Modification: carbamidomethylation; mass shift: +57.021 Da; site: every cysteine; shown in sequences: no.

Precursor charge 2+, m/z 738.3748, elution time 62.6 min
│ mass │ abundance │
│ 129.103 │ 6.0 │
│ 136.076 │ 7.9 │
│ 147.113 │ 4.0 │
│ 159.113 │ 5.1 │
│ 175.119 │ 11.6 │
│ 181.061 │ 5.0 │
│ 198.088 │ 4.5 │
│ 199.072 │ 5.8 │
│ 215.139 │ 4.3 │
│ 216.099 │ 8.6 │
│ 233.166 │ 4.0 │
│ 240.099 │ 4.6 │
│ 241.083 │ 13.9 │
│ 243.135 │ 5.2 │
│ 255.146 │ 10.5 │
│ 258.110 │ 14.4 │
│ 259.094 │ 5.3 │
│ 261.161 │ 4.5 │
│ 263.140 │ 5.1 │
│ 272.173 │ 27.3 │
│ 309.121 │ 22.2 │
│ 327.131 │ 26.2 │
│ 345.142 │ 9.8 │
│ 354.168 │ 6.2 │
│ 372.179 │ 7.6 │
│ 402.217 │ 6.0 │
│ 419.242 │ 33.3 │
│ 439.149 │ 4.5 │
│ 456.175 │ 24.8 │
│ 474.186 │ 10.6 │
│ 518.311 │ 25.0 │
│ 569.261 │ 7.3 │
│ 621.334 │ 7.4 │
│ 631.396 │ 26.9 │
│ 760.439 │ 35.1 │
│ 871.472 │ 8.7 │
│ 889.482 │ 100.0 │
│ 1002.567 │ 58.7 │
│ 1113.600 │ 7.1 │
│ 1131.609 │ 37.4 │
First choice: ESQEIEEIVFPR
Probability correct: 99%
Molecular formula: C65H102N16O23 | Calculated mass: 1474.7304 Da | Error: +3.2 ppm | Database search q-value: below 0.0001
What each peak is: 175.119 y(1), 272.173 y(2), 419.242 y(3), 518.311 y(4), 631.396 y(5), 760.439 y(6), 889.482 y(7), 1002.567 y(8), 1131.609 y(9), 345.142 b(3), 474.186 b(4), 255.146 y(2)-NH3, 402.217 y(3)-NH3, 871.472 y(7)-H2O, 1113.600 y(9)-H2O, 621.334 y(10)-H2O^2, 199.072 b(2)-H2O, 327.131 b(3)-H2O, 456.175 b(4)-H2O, 569.261 b(5)-H2O, 198.088 internal-SQ-H2O, 215.139 internal-EI-CO, 216.099 internal-SQ, 240.099 internal-QE-H2O, 241.083 internal-EE-H2O, 243.135 internal-EI, 258.110 internal-QE, 259.094 internal-EE, 354.168 internal-EIE-H2O, 372.179 internal-EIE

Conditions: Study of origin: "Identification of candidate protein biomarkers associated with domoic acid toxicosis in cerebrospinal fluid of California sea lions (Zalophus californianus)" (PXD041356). The origin of the sample is Zalophus californianus. Proteomics of cerebrospinal fluid from stranded California sea lions to find candidate biomarkers of domoic acid toxicosis. Animals were grouped as acute toxicosis (n=8), chronic toxicosis (n=19) or no toxicosis (n=13), with 40 post-mortem CSF samples analysed label-free. Recorded for this sample: material: cerebrospinal fluid; setting: stranded animals in rehabilitation, collected post-mortem. The protease used was trypsin. Note that the instrument was Orbitrap Fusion Lumos.